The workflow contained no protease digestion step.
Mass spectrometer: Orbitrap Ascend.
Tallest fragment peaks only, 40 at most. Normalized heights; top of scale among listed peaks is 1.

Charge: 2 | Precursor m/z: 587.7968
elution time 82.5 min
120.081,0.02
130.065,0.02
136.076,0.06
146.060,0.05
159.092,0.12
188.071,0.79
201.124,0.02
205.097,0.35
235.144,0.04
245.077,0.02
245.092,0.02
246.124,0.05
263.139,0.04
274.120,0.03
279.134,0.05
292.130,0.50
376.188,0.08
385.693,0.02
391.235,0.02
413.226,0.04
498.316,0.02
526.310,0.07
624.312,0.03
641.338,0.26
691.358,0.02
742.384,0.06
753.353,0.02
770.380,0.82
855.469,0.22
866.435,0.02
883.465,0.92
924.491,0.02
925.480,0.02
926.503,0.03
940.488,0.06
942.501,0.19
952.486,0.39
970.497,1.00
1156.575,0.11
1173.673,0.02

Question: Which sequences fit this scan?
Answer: RQQLDELSW (secure)

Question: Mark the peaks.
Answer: 970.50 = b8+ | 883.47 = b7+ | 770.38 = b6+ | 292.13 = y2+ | 952.49 = b8-H2O+ | 205.10 = y1+ | 641.34 = b5+ | 855.47 = a7+ | 942.50 = a8+ | 159.09 = immonium W | 526.31 = b4+ | 742.38 = a6+ | 413.23 = b3+ | 274.12 = y2-H2O+ | 624.31 = b5-NH3+ | 245.08 = internal DE | 753.35 = b6-NH3+ | 201.12 = internal LS | 866.44 = b7-NH3+ | 385.69 = b6++ | 498.32 = a4+

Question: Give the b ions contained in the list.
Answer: b3, b4, b5, b6, b7 and b8.

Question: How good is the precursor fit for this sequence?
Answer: The error is +1.0 ppm, given a calculated m/z of 587.7962.

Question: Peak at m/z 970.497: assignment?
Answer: m/z 970.497: b8+, the first 8 residues (RQQLDELS), charge 1+.

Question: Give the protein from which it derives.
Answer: Synemin (SYNM, O15061), residues 68 to 76.